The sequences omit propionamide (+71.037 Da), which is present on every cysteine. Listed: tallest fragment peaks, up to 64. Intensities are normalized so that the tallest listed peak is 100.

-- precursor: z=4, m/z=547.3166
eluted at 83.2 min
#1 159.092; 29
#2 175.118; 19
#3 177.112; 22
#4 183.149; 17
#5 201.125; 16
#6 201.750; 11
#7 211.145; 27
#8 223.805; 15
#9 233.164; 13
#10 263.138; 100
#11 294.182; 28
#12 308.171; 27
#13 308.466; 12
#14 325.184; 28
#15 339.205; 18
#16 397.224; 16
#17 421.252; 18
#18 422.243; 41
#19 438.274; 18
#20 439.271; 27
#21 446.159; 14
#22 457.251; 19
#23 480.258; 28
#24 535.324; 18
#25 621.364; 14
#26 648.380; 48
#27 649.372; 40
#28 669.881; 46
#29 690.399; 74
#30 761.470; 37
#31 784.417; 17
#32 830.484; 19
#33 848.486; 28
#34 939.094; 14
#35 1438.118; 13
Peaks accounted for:
immonium W	159.092
int(PL-28)	183.149
int(LS)	201.125
int(PL)	211.145
y_2	294.182
b_3	308.171
int(PLN)	325.184
int(PLW)	397.224
b_4	421.252
y_3	480.258
int(PPLNL)	535.324
y_10^2+	621.364
b_6	648.380
y_11^2+	669.881
y_5	690.399
b_7	761.470
b_8-18	830.484
b_8	848.486
What it could be:
1. VAHILNLSPPLNLNPLWFK [99%]
Mods: none; Calculated mass: 2185.2412 Da; Precursor mass error: -1.8 ppm; Bond coverage: 9 of 18; Source protein: Hydroxysteroid dehydrogenase-like protein 2 (HSDL2, A4FUZ6); Protein positions: 145-163; Neutral mass: 2185.237 Da

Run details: The sample derives from Bos taurus. Protease: trypsin. For these measurements the instrument was Q Exactive HF.